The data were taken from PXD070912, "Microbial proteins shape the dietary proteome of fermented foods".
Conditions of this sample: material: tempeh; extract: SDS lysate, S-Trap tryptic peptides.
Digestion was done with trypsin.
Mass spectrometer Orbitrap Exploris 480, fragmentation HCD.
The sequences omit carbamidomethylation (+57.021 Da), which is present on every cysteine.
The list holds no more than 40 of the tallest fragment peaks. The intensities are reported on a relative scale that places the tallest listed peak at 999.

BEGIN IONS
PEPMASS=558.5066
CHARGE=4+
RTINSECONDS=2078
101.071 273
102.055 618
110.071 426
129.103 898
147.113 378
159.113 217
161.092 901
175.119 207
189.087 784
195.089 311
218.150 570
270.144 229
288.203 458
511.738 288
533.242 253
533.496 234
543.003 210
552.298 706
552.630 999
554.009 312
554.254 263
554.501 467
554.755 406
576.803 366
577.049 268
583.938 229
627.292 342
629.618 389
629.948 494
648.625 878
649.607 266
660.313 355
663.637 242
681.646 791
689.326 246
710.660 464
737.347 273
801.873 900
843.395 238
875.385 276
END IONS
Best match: TSVGHM(+15.99)PSTKEEGHDFQEAK (0.85); or anything else (0.15)
PTMs: oxidation on M6 | Share of listed intensity explained: 70% | Cleavages seen: 9 of 19 | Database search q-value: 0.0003 | Precursor neutral mass: 2229.997 Da | Specificity: one end was not made by the enzyme
Explained peaks: imm. Q 101.071, imm. E 102.055, imm. H 110.071, y1-H2O 129.103, y1 147.113, a2 161.092, b2 189.087, internal-GH 195.089, y2 218.150, b3-H2O 270.144, y19 4+ 533.242, y19 4+ iso1 533.496, precursor-H2O 4+ 554.009, precursor-NH3 4+ 554.254, precursor-NH3 4+ iso1 554.501, precursor-NH3 4+ iso2 554.755, y15 3+ 583.938, y16 3+ 629.618, y16 3+ iso1 629.948, y17 3+ 648.625, y18 3+ 681.646, y19 3+ 710.660, y6 737.347, y14 2+ 801.873, y15-CH4SO 2+ 843.395, y15 2+ 875.385